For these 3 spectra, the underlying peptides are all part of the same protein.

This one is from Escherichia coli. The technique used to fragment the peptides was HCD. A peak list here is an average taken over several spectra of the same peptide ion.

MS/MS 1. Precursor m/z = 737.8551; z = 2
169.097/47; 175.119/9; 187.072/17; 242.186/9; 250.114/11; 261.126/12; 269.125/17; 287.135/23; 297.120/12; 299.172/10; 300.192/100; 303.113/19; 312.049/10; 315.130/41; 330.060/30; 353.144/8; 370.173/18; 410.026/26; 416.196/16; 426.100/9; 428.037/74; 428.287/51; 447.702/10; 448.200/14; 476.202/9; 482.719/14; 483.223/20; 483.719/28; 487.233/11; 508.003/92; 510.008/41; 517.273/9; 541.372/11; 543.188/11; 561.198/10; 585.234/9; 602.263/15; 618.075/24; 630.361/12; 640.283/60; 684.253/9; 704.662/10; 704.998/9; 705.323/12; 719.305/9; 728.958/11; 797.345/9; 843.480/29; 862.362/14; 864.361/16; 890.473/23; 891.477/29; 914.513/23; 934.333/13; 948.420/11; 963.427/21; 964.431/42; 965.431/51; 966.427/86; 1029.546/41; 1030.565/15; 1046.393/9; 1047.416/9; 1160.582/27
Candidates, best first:
1) ADGAMDAGNMLKPAL | almost certain, 99%
Fragment ions: y3 300.19, y4 428.29, y5 541.37, y8 843.48, y9 914.51, y10 1029.55, y11 1160.58, b2 187.07, b4 315.13, b6 561.20, b10 934.33, b11 1047.42, b4-H2O 297.12, b6-H2O 543.19, a4 287.14, GNM internal 303.11, GNML internal 416.20, y10 isotope 1030.57

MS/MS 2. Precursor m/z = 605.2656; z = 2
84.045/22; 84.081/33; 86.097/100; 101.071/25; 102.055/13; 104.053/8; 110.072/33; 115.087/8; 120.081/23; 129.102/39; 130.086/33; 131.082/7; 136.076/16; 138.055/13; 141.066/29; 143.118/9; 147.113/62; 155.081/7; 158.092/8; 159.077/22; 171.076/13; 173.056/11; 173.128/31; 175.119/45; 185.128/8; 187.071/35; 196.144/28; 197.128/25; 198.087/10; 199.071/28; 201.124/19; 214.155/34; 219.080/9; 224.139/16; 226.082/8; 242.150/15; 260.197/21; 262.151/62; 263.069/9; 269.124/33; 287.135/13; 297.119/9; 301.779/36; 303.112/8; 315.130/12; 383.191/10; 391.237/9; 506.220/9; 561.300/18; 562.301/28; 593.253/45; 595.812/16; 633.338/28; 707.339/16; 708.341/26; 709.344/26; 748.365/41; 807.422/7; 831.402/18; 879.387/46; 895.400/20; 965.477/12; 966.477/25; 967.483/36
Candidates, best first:
1) ADGAM[Oxidation]DAGNMLK | almost certain, 99%
Fragment ions: y1 147.11, y2 260.20, y3 391.24, y5 562.30, y6 633.34, y7 748.37, y8 895.40, b2 187.07, b4 315.13, y1-H2O 129.10, y1-NH3 130.09, y8-CH4SO 831.40, b3-H2O 226.08, b4-H2O 297.12, a2 159.08, a4 287.14, GNM internal 303.11, imm. K-NH3 84.08, imm. L/I 86.10, imm. M 104.05

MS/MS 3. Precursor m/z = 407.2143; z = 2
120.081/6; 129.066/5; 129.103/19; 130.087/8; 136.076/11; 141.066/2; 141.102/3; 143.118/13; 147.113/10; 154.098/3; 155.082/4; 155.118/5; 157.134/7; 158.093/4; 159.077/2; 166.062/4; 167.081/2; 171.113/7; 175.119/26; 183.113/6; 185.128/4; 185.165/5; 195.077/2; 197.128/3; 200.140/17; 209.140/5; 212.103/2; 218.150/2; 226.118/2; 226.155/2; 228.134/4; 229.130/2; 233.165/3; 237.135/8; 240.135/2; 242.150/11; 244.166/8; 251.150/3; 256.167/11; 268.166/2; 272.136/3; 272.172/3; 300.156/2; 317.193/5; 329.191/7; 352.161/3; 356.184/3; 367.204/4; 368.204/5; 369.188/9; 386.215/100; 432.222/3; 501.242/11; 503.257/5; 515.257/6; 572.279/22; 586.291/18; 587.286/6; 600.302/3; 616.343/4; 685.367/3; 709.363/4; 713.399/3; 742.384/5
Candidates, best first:
1) AGLADPNR | almost certain, 99%
Fragment ions: y1 175.12, y3 386.22, y4 501.24, y5 572.28, y6 685.37, y7 742.38, b2 129.07, b3 242.15, y1-NH3 158.09, y2-NH3 272.14, y3-H2O 368.20, y3-NH3 369.19, GL-CO internal 143.12, LA-CO internal 157.13, GL internal 171.11, LA internal 185.13, PN internal 212.10, LAD internal 300.16

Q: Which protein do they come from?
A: Chaperone protein ClpB (clpB, P63284).

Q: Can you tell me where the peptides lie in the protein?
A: ADGAMDAGNMLK (289-300), ADGAMDAGNMLKPAL (289-303), AGLADPNR (589-596).

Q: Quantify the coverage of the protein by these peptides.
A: The peptides cover 23 of the 857 residues, i.e. 3%.